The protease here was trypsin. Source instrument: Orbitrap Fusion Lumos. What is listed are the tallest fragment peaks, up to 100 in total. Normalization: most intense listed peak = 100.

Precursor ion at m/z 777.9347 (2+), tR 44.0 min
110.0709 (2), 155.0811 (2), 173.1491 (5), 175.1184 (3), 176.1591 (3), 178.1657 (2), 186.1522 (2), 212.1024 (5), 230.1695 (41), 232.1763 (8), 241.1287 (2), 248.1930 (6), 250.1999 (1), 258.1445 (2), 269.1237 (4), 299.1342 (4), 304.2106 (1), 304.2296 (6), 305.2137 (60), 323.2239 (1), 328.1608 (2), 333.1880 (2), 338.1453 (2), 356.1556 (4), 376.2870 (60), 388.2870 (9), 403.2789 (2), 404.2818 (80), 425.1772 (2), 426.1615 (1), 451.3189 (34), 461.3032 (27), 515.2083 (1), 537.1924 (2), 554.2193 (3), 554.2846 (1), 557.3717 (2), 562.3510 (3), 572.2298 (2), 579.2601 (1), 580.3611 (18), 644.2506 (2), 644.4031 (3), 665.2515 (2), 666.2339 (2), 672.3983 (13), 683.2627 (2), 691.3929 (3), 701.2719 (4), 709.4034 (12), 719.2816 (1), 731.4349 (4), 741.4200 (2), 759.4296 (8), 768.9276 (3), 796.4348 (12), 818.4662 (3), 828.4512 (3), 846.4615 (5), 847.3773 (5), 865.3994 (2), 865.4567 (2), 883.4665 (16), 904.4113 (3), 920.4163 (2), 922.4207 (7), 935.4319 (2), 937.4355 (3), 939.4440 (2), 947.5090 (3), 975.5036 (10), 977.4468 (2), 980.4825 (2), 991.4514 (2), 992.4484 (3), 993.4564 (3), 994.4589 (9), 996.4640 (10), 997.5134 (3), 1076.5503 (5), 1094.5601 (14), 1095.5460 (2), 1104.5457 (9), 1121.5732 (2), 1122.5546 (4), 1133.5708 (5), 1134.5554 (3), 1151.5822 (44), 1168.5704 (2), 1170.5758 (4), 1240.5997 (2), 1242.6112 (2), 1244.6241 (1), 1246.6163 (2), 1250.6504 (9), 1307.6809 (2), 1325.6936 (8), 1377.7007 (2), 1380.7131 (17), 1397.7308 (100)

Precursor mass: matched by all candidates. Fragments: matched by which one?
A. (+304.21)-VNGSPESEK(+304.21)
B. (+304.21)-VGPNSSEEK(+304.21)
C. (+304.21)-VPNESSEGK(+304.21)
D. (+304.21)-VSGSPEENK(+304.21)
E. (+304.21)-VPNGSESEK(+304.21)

B
Matched b and y ions by option: 8 for A, 15 for B, 4 for C, 4 for D and 10 for E.

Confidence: 0.99
Peak assignments:
  155.0811 int. GP
  212.1024 int. PN
  269.1237 int. GPN
  299.1342 int. PNS
  305.2137 whole tag
  356.1556 int. GPNS
  376.2870 a1
  404.2818 b1
  451.3189 y1
  461.3032 b2
  515.2083 int. PNSSE
  562.3510 y2-18
  580.3611 y2
  644.2506 int. PNSSEE
  644.4031 a4
  672.3983 b4
  691.3929 y3-18
  709.4034 y3
  731.4349 a5
  741.4200 b5-18
  759.4296 b5
  768.9276 precursor-18^2
  796.4348 y4
  818.4662 a6
  828.4512 b6-18
  846.4615 b6
  865.4567 y5-18
  883.4665 y5
  947.5090 a7
  975.5036 b7
  980.4825 y6-17
  997.5134 y6
  1076.5503 y7-18
  1094.5601 y7
  1104.5457 b8
  1133.5708 y8-18
  1134.5554 y8-17
  1151.5822 y8